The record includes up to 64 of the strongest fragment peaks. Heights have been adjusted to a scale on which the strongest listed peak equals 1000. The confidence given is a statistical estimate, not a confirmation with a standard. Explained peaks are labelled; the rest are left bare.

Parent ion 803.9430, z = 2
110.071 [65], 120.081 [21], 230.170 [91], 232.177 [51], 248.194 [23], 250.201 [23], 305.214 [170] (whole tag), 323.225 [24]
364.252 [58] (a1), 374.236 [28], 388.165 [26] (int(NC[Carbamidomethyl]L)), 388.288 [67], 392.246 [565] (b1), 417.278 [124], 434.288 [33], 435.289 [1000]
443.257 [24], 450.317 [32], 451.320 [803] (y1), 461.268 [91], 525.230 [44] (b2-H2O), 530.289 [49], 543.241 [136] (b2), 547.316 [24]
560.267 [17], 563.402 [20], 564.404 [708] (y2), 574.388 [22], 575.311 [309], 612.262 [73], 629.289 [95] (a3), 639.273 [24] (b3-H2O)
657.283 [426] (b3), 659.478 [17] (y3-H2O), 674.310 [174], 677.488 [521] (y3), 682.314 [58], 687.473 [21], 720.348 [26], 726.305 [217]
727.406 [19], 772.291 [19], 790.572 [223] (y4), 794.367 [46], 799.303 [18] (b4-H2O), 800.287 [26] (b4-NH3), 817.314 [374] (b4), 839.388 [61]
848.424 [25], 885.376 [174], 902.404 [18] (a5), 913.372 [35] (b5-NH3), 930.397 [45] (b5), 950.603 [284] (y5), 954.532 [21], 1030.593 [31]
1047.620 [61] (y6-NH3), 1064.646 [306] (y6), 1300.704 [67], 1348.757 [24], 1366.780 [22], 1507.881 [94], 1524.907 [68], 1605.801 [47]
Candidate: [TMTpro]-SC[Trioxidation]NC[Carbamidomethyl]LLLK[TMTpro] - strong
PTMs: a TMTpro tag on the N-terminus, trioxidation on C2, carbamidomethylation on C4 and a TMTpro tag on K8 | Chemical formula: C55[13C]14H121N13[15N]4O21S2 | Theoretical neutral mass: 1605.8715 Da | Precursor neutral mass: 1605.871 Da

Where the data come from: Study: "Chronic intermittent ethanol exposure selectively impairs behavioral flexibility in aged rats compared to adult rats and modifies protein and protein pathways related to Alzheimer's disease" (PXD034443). Species sampled: Rattus norvegicus. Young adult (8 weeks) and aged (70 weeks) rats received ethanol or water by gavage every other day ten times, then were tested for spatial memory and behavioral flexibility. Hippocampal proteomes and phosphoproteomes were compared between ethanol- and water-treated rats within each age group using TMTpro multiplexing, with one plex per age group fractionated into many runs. Experimental condition: material: hippocampus; time: aged (70 weeks old at start); tmt mix: ethanol gavage and water gavage rats; fraction: 7. Digestion protease: trypsin. The experiment used Q Exactive HF as its mass spectrometer.